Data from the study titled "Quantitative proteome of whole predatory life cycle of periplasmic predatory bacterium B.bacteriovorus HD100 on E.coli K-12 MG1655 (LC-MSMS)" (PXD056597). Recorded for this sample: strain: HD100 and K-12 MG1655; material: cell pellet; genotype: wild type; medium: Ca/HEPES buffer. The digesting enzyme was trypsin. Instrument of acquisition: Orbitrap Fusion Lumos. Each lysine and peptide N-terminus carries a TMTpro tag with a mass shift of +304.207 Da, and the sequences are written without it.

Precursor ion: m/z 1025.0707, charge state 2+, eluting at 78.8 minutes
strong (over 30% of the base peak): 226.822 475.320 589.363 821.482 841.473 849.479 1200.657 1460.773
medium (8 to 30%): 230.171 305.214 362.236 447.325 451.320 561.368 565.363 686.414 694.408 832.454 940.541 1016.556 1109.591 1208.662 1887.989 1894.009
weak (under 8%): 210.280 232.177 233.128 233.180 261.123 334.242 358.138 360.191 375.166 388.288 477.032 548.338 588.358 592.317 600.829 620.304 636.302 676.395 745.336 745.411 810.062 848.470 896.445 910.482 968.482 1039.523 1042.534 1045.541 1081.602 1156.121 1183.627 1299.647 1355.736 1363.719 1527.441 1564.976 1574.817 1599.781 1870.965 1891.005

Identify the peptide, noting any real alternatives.
GINPYPYVFENK
Conf.: very strong

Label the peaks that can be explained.
233.128 int(PY-CO); 261.123 int(PY); 305.214 intact tag; 334.242 a1; 360.191 int(PYV); 362.236 b1; 375.166 int(NPY); 447.325 a2; 451.320 y1; 475.320 b2; 548.338 y2-NH3; 561.368 a3; 565.363 y2; 589.363 b3; 592.317 y7-NH3^2; 600.829 y7^2; 620.304 int(PYPYV); 636.302 int(PYVFE); 676.395 y3-H2O; 686.414 b4; 694.408 y3; 821.482 a5; 832.454 b5-NH3; 841.473 y4; 849.479 b5; 940.541 y5; 1016.556 parent-NH3^2; 1081.602 a7; 1109.591 b7; 1183.627 y7-NH3; 1200.657 y7; 1208.662 b8; 1355.736 b9; 1363.719 y8; 1460.773 y9; 1574.817 y10

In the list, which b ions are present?
b1, b2, b3, b4, b5, b7, b8 and b9.

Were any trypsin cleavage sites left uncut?
No site was missed.